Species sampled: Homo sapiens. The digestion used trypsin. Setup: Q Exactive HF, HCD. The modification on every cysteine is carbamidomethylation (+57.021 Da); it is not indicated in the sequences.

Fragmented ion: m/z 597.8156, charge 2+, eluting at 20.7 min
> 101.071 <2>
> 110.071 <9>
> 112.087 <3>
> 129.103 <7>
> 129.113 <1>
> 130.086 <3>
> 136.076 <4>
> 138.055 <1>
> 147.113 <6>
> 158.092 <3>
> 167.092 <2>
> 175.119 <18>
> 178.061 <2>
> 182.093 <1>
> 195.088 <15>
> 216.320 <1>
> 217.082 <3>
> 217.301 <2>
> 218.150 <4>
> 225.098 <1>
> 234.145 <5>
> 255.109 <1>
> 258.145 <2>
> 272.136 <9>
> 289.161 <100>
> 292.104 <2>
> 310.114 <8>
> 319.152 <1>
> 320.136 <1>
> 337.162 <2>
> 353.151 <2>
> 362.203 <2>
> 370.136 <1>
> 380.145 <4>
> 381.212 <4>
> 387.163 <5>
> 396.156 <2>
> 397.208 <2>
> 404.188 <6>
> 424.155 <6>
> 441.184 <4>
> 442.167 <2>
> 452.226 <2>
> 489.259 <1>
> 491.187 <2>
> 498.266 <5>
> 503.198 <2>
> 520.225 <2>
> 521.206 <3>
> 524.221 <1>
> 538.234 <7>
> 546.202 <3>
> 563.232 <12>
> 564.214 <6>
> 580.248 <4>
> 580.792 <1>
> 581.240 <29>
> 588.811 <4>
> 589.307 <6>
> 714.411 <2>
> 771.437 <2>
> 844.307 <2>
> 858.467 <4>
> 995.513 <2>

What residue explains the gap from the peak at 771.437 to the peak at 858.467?
The gap comes to 87.030. The residue that fits is serine (S), residue mass 87.032.

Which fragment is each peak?
101.071 is a1, 110.071 is imm H, 129.103 is y1-H2O, 130.086 is y1-NH3, 147.113 is y1, 182.093 is b2-H2O, 234.145 is y2, 319.152 is b3-H2O, 320.136 is b3-NH3, 337.162 is b3, 362.203 is y3, 489.259 is y10-H2O(2+), 498.266 is y10(2+), 588.811 is p-H2O(2+), 589.307 is p-NH3(2+), 714.411 is y7, 771.437 is y8, 858.467 is y9

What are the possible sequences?
QAHSGPAALQSK
ID confidence: almost certain, 99%

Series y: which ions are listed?
y1, y2, y3, y7, y8, y9 and y10.

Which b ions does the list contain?
b3.

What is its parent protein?
Protein bassoon (BSN, Q9UPA5), residues 3727 to 3738.

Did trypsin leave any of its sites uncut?
Zero missed sites.